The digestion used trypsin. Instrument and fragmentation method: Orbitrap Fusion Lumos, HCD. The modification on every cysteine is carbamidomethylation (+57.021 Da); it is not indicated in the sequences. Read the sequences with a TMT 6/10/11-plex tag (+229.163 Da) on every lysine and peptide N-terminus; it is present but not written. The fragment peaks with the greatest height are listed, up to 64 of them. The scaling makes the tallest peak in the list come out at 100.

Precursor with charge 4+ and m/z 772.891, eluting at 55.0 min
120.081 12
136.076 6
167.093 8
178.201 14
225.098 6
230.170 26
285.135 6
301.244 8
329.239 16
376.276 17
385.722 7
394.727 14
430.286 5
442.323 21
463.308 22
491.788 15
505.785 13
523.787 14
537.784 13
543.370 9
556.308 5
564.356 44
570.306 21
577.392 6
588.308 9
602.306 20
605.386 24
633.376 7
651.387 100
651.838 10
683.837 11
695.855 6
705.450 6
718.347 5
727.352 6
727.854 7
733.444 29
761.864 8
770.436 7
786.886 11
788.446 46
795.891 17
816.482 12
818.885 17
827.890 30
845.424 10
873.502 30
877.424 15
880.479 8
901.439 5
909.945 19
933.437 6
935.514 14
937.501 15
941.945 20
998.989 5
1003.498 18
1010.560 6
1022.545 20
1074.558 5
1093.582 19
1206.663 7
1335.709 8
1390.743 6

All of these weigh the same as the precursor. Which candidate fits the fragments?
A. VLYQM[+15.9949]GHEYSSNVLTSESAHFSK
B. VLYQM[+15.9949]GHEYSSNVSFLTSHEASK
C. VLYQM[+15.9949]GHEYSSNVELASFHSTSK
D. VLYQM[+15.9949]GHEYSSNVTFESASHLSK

C: VLYQM[+15.9949]GHEYSSNVELASFHSTSK. The matched b and y ions number 16 for A, 16 for B, 25 for C and 16 for D.

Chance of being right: 99%
Labelled peaks:
120.08,imm. F
136.08,imm. Y
225.10,internal-HS
230.17,cleaved tag
285.14,internal-FH
301.24,a1
329.24,b1
376.28,y1
385.72,y5-H2O^2+
394.73,y5^2+
442.32,b2
463.31,y2
537.78,b7^2+
564.36,y3
577.39,a3
602.31,b8^2+
605.39,b3
633.38,y4-H2O
651.39,y4
683.84,b9^2+
705.45,a4
718.35,b10-H2O^2+
727.35,b10^2+
727.85,b10^2+ 13C
733.44,b4
761.86,b11-H2O^2+
770.44,y5-H2O
788.45,y5
816.48,b5-CH4SO
818.89,b12-H2O^2+
827.89,b12^2+
873.50,b6-CH4SO
877.42,b13^2+
880.48,b5
933.44,b14-NH3^2+
935.51,y6
937.50,b6
941.95,b14^2+
998.99,y16-H2O^2+
1010.56,b7-CH4SO
1022.55,y7
1074.56,b7
1093.58,y8
1206.66,y9
1335.71,y10